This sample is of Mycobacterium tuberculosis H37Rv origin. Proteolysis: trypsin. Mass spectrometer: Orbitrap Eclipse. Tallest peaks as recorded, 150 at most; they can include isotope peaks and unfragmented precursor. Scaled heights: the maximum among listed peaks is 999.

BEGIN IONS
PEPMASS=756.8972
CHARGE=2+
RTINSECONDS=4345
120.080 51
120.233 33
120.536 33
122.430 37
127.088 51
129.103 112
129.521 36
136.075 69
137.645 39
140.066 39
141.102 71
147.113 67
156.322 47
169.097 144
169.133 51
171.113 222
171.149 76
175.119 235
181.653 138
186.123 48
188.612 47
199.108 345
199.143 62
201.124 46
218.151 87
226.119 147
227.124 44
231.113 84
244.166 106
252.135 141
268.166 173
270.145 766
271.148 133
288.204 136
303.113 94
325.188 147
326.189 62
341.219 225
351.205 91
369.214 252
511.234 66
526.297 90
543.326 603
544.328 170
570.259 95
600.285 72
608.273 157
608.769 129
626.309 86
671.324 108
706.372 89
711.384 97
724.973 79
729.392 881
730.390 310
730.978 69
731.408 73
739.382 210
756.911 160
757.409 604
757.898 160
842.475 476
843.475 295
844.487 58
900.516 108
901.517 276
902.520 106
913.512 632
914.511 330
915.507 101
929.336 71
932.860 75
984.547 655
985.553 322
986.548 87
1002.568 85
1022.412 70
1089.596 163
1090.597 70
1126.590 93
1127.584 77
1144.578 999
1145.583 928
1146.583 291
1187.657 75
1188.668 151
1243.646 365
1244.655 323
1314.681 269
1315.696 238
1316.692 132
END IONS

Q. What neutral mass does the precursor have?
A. 1511.780 Da, where the mass equals 2 times (m/z − 1.00728).

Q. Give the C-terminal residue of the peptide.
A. Arginine, i.e. R.

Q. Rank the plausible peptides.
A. TPAVC[+57.0215]AALGEPISAR
Estimated confidence: 99%

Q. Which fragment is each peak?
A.
1144.578: y11
1145.583: y11 M+1
729.392: y7
270.145: b3
984.547: y10
913.512: y9
543.326: y5
842.475: y8
1243.646: y12
199.108: b2
914.511: y9 M+1
1244.655: y12 M+1
985.553: y10 M+1
730.390: y7 M+1
843.475: y8 M+1
1146.583: y11 M+2
1314.681: y13
369.214: b4
1315.696: y13 M+1
175.119: y1
341.219: a4
171.113: a2
268.166: internal-PAV
544.328: y5 M+1
169.097: internal-PA
252.135: b3-18
271.148: b3 M+1
1316.692: y13 M+2
671.324: b7
915.507: y9 M+2
711.384: y7-18
303.113: internal-C[+57.0215]AA
351.205: b4-18
526.297: y5-17
706.372: y14(2+)
986.548: y10 M+2
600.285: b6
141.102: internal-PA-28
511.234: b5-18
201.124: internal-IS